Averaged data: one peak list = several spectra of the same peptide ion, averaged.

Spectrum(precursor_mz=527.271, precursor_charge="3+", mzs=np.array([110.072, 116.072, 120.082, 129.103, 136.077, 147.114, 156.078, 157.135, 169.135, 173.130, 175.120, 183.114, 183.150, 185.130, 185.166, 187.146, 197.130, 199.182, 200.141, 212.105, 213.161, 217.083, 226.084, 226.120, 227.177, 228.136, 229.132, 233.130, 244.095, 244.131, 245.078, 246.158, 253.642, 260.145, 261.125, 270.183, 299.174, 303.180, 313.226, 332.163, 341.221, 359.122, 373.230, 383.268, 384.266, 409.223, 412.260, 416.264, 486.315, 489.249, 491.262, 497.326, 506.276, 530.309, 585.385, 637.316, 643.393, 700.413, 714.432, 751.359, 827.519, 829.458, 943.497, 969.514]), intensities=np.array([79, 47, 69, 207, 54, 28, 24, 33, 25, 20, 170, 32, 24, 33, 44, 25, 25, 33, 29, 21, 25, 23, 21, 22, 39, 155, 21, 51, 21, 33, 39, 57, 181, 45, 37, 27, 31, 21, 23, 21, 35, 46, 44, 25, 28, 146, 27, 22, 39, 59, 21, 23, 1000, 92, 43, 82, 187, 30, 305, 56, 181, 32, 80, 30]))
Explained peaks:
- imm. Y, 136.077
- y(1), 175.120
- internal LV-CO, 185.166
- internal IL-CO, 199.182
- internal LV, 213.161
- internal DE-CO, 217.083
- internal EN-H2O, 226.084
- internal IL, 227.177
- y(2)-NH3, 229.132
- internal PY-CO, 233.130
- internal EN, 244.095
- internal DE, 245.078
- y(2), 246.158
- y(4)²⁺, 253.642
- b(2), 260.145
- internal PY, 261.125
- internal PYA, 332.163
- internal DEN, 359.122
- b(3), 373.230
- y(3), 409.223
- b(4), 486.315
- y(4)-NH3, 489.249
- y(4), 506.276
- b(5), 585.385
- y(5), 637.316
- b(6), 700.413
- y(6), 751.359
- b(7), 829.458
- b(8), 943.497
Proposed sequence: MKILVDENMPYAR
Assignment confidence: very strong
Other contenders: none found
Formula: C69H114N18O20S2 | Calculated monoisotopic mass: 1578.7898 Da | Cleavages seen: 11 of 12 | Protein: Erythronate-4-phosphate dehydrogenase (pdxB, P05459) | Protein positions: 1-13

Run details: Sample origin: Escherichia coli. Ion dissociation was performed by HCD.